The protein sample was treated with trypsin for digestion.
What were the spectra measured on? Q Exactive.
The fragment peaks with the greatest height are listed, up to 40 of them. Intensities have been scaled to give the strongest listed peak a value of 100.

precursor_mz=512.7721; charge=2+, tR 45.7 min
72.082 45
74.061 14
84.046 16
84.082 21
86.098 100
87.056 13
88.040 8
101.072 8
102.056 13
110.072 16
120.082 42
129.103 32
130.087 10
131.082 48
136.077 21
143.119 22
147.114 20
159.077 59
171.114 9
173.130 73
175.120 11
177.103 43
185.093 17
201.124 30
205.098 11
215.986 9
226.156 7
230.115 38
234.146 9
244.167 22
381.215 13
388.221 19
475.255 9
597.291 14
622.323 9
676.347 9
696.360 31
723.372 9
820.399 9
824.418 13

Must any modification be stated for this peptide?
None.

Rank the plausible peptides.
* SAAVVTDFSK (confidence 0.99)

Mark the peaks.
147.114	y1 +K
234.146	y2 +S
381.215	y3 +F
597.291	y5 +TD
696.360	y6 +V
159.077	b2 +SA
230.115	b3 +A
129.103	y1-H2O
130.087	y1-NH3
131.082	a2
72.082	V immonium
74.061	T immonium
84.082	K-NH3 immonium
88.040	D immonium
120.082	F immonium

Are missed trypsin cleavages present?
Count: 0.

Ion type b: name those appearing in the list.
b2 and b3.